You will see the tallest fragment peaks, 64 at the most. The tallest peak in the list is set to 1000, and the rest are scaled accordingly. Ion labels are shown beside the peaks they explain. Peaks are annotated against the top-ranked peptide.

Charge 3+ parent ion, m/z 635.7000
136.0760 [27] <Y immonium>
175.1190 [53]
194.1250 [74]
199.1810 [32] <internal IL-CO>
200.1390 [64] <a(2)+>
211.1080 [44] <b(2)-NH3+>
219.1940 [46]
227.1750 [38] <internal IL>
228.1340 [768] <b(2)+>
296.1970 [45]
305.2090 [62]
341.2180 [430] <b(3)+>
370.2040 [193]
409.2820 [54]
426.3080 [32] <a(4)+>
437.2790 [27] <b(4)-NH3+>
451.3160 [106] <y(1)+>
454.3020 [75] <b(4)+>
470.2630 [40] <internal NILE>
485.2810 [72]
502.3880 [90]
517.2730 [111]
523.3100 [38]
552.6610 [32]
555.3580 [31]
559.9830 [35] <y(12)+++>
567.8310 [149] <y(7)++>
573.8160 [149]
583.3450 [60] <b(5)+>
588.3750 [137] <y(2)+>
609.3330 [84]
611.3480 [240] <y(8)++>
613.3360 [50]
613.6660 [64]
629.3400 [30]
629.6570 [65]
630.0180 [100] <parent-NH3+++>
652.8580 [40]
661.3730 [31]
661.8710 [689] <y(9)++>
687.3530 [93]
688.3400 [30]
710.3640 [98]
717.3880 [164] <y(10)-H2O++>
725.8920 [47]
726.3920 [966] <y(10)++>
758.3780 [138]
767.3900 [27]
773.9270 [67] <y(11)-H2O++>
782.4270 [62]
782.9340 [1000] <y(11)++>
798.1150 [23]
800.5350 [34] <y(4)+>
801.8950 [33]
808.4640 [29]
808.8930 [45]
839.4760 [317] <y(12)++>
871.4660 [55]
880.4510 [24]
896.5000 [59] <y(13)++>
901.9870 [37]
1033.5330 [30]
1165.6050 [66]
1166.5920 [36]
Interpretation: LNILETSGNYLVHK[iTRAQ8plex] - 0.99
PTMs: an iTRAQ 8-plex tag on K14 | Mass error: +5.6 ppm | Explained intensity: 71% | Cleavages seen: 10 of 13 | Source protein: Large ribosomal subunit protein uL4c (rpl4, A0T0H9) | Order not fixed by the main ion series: G8-Y10, L11-V12

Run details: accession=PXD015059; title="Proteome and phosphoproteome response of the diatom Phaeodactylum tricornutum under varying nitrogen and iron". The sample is from Phaeodactylum tricornutum. Sample details: material: cells. Enzyme used for proteolysis: trypsin. Spectra from LTQ Orbitrap Velos.